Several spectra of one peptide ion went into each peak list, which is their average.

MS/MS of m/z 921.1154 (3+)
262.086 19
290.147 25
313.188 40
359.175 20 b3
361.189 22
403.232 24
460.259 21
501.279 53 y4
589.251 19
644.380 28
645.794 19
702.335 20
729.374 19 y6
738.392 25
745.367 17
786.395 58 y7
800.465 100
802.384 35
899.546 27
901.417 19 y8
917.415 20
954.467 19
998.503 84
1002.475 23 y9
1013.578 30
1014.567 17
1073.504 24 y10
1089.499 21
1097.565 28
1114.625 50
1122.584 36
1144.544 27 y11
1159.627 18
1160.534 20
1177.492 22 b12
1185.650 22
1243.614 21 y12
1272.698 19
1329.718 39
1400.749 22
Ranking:
1) NMITGAAQMD[Oxidation]GAILV[Oxidation]VAATDGPMPQTR (prob. 0.90)
Theoretical neutral mass: 2760.3245 Da | Matched intensity: 24% | Residues the ladder does not order: N1-I3, T4-A12, I13-V15, P22-M23, P24-R27

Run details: Taxonomy: Escherichia coli. How were the ions fragmented? By HCD.